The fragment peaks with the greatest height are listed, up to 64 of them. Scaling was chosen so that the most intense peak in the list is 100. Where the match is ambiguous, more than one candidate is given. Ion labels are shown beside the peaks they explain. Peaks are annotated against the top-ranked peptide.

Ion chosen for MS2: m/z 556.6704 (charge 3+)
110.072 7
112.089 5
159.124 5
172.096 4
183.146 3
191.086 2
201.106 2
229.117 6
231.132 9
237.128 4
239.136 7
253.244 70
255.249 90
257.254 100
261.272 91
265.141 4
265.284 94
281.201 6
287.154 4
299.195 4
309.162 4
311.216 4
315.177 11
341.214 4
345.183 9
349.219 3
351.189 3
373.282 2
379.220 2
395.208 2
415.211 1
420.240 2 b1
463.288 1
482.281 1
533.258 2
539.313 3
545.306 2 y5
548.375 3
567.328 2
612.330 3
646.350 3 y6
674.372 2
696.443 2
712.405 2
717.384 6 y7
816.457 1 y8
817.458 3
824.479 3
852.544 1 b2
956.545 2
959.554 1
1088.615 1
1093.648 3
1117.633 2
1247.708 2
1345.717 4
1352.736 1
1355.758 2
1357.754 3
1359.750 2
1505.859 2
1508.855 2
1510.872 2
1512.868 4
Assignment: (tmtpro)-DK(tmtpro)VATLAEGR - 0.90
Mods: a TMTpro tag on the N-terminus and a TMTpro tag on K2
Calculated mass: 1666.9863 Da
Intensity explained: 2%
Bond coverage: 5 of 9
Order taken from the database: L6-R10

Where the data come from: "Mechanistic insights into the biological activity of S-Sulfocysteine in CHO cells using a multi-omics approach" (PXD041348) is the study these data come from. The sample is from Cricetulus griseus. Proteins were subjected to digestion with trypsin. Mass spectrometer: timsTOF Pro.